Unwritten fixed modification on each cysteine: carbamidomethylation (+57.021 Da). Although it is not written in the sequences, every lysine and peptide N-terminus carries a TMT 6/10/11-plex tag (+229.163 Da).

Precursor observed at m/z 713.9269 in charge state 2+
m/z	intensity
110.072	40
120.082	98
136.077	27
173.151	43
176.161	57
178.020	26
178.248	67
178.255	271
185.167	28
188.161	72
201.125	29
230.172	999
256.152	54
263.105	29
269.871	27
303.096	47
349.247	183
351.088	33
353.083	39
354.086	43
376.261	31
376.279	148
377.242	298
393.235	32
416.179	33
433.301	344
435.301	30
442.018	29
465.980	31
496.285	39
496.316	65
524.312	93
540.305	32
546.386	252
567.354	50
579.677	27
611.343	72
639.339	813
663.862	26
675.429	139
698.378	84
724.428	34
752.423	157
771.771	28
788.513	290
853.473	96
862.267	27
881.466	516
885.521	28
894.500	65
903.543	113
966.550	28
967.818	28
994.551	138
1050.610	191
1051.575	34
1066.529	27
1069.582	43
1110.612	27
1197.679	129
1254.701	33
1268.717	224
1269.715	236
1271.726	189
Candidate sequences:
1) FFDLEIGK, probability 99%
Mods: only the fixed ones
Calculated monoisotopic mass: 1425.8273 Da
Mass error: +8.3 ppm
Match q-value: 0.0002
Source protein: Transcriptional regulator, GntR family (Dhaf_4635, B8FXN5)
Neutral mass: 1425.839 Da
Order taken from the database: none
Peak annotations:
110.072	40	?
120.082	98	F immonium
136.077	27	?
173.151	43	?
176.161	57	?
178.020	26	?
178.248	67	?
178.255	271	?
185.167	28	?
188.161	72	?
201.125	29	?
230.172	999	whole tag
256.152	54	?
263.105	29	int FD
269.871	27	?
303.096	47	?
349.247	183	a1+
351.088	33	?
353.083	39	?
354.086	43	?
376.261	31	?
376.279	148	y1+
377.242	298	b1+
393.235	32	?
416.179	33	?
433.301	344	y2+
435.301	30	?
442.018	29	?
465.980	31	?
496.285	39	?
496.316	65	a2+
524.312	93	b2+
540.305	32	?
546.386	252	y3+
567.354	50	?
579.677	27	?
611.343	72	a3+
639.339	813	b3+
663.862	26	?
675.429	139	y4+
698.378	84	?
724.428	34	a4+
752.423	157	b4+
771.771	28	?
788.513	290	y5+
853.473	96	a5+
862.267	27	?
881.466	516	b5+
885.521	28	?
894.500	65	?
903.543	113	y6+
966.550	28	?
967.818	28	?
994.551	138	b6+
1050.610	191	y7+
1051.575	34	b7+
1066.529	27	?
1069.582	43	?
1110.612	27	?
1197.679	129	?
1254.701	33	?
1268.717	224	?
1269.715	236	?
1271.726	189	?

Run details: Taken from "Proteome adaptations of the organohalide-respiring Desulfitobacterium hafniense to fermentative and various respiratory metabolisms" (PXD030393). Sample: Desulfitobacterium hafniense DCB-2. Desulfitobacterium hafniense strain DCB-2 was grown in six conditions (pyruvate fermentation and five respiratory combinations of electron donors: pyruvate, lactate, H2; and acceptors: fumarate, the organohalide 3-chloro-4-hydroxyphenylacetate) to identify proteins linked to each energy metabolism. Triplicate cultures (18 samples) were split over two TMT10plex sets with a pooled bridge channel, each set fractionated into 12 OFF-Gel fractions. Sample conditions: strain: DCB-2; material: cells; extract: OFF-Gel peptide fraction; fraction: 02. Protein cleavage by trypsin. Instrument used: Orbitrap Fusion Lumos. Fragmentation used: HCD.